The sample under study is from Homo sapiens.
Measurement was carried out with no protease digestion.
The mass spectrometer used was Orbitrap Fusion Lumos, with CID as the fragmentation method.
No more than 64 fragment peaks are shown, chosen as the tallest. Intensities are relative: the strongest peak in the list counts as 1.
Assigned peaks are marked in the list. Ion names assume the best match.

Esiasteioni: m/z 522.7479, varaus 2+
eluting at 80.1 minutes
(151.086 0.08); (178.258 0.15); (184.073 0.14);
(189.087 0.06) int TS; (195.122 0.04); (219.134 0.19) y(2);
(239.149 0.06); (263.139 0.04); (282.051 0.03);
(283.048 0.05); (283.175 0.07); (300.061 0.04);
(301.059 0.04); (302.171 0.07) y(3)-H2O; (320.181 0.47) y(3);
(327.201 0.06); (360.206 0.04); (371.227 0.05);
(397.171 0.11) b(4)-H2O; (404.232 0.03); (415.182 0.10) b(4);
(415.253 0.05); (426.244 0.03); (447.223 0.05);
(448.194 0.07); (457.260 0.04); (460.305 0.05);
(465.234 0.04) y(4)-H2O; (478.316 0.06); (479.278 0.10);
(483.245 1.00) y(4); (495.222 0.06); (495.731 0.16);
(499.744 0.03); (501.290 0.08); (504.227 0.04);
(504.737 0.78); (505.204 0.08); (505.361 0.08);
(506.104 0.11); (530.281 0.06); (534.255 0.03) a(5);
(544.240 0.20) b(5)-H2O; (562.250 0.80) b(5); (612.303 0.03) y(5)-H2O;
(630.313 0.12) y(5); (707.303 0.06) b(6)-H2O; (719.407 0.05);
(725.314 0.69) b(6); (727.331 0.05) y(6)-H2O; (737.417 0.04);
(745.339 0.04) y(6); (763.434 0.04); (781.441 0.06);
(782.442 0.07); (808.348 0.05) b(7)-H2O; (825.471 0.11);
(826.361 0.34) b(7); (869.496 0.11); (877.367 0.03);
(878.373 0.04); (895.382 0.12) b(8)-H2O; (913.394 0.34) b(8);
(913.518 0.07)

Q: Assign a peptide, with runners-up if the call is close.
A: {"EGIDFYTSI": "firm"}

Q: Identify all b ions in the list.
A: b4, b5, b6, b7 and b8.

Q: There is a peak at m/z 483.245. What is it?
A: mz=483.245; ion=y(4); description=the last 4 residues (YTSI), charge 1+

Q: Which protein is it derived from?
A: Heat shock 70 kDa protein 1-like (HSPA1L, P34931), residues 291 to 299 (not unique: other genes encoding it, 2).